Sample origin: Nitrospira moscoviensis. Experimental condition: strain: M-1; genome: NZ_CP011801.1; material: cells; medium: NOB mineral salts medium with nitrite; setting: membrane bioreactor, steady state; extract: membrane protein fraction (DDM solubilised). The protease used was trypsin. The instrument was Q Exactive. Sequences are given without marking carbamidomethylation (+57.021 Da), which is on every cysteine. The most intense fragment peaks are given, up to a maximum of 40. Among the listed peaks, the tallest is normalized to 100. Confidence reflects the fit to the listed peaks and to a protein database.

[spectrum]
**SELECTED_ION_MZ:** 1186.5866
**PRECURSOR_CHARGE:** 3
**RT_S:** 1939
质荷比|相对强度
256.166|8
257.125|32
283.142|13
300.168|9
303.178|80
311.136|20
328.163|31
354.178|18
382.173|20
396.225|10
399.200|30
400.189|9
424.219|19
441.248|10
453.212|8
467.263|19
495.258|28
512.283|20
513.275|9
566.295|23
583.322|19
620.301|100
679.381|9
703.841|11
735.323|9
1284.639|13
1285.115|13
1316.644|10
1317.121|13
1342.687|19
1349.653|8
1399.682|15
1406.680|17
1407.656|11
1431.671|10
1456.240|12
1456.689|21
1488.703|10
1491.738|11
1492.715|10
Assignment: AANAALALTEGGLAAAEIHGYADTRPVM[Oxidation]AN[Deamidated]TTDAGR
Confidence: fairly confident
Molecular formula: C149H241N45O54S
Mass error: +4.6 ppm
Bonds covered: 10 of 35
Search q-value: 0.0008
Taxon: Nitrospira moscoviensis
Measured neutral mass: 3556.738 Da
Residues whose order the peaks leave open: A1-N3, T9-D23, T24-A29, T31-D33, A34-R36
Peak assignments:
ion	m/z
internal-AAL	256.17
b3	257.13
a4	300.17
y3	303.18
b4-NH3	311.14
b4	328.16
b5-NH3	382.17
b5	399.20
b6-NH3	495.26
b6	512.28
b7-NH3	566.30
b7	583.32
y6	620.30
b8-NH3	679.38
y13^2	703.84
y7	735.32
y28-CH4SO^2	1399.68
y13	1406.68
y28^2	1431.67